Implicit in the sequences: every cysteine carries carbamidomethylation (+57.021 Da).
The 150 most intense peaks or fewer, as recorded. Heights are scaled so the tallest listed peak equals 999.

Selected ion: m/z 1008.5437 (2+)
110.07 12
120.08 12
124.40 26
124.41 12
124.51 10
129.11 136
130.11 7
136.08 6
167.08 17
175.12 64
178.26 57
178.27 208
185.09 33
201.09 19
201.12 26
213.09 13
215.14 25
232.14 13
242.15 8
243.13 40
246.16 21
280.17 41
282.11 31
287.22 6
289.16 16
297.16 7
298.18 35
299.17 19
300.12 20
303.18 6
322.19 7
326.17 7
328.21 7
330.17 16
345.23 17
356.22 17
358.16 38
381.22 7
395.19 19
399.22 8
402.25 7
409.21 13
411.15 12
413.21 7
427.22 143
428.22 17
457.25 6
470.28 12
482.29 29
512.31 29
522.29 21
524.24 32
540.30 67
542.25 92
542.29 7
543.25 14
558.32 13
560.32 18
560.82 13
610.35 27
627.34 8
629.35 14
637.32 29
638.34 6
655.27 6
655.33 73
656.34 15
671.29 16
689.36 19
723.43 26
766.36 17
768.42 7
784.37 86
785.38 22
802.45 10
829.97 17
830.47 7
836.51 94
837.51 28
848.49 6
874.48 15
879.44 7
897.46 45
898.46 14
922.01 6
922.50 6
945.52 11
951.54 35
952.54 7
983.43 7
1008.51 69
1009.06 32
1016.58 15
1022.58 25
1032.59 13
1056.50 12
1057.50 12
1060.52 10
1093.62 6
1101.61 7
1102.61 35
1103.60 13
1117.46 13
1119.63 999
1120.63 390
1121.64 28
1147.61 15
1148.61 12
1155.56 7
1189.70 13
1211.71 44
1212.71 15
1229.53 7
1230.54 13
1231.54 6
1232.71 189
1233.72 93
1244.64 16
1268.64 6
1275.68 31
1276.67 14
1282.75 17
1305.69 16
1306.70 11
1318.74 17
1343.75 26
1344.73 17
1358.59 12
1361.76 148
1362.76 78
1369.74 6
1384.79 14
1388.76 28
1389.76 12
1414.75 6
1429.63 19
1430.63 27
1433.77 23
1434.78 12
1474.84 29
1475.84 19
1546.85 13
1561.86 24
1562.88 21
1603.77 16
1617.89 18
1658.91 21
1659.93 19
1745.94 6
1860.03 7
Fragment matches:
* 175.12 = y1
* 246.16 = y2
* 345.23 = y3
* 482.29 = y4
* 610.35 = y5
* 723.43 = y6
* 836.51 = y7
* 951.54 = y8
* 1022.58 = y9
* 1119.63 = y10
* 560.32 = y10++
* 1232.71 = y11
* 1361.76 = y12
* 1474.84 = y13
* 1561.86 = y14
* 1658.91 = y15
* 829.97 = y15++
* 243.13 = b2
* 358.16 = b3
* 542.25 = b5
* 655.33 = b6
* 784.37 = b7
* 897.46 = b8
* 1101.61 = y10-H2O
* 1102.61 = y10-NH3
* 1343.75 = y12-H2O
* 1344.73 = y12-NH3
* 524.24 = b5-H2O
* 637.32 = b6-H2O
* 766.36 = b7-H2O
* 879.44 = b8-H2O
* 215.14 = a2
* 330.17 = a3
* 627.34 = a6
* 167.08 = PS-H2O internal
* 185.09 = PS internal
* 201.12 = SL internal
* 213.09 = DP internal
* 242.15 = LQ internal
* 280.17 = PSL-H2O internal
* 282.11 = DPS-H2O internal
* 298.18 = PSL internal
* 300.12 = DPS internal
* 356.22 = LEI internal
* 413.21 = DPSL internal
* 427.22 = PSLE internal
* 540.30 = PSLEI internal
* 110.07 = imm. H
* 428.22 = PSLE internal isotope
* 543.25 = b5 isotope
* 560.82 = y10++ isotope
* 656.34 = b6 isotope
* 785.38 = b7 isotope
* 830.47 = y15++ isotope
* 837.51 = y7 isotope
* 898.46 = b8 isotope
* 952.54 = y8 isotope
* 1103.60 = y10-NH3 isotope
* 1120.63 = y10 isotope
* 1121.64 = y10 2nd isotope
* 1233.72 = y11 isotope
* 1362.76 = y12 isotope
* 1475.84 = y13 isotope
* 1562.88 = y14 isotope
* 1659.93 = y15 isotope
Suggested sequence: LEDPSLEIPADLLQHVAR [near certain, 99%]
PTMs: none; Formula: C89H146N24O29; Calculated monoisotopic mass: 2015.0688 Da; Precursor mass error: +2.0 ppm; Protein: Chromosomal replication initiator protein DnaA (dnaA, Q2KDA6); Residues the ladder does not order: L1-E2

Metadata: The sample was obtained from Rhizobium etli CFN 42. Recorded for this sample: strain: CFN42; material: free-living cells; setting: free-living culture; time: 6 h growth; medium: minimal medium with ammonium chloride and succinate. Proteins were cut into peptides with trypsin. Acquired on LTQ with HCD.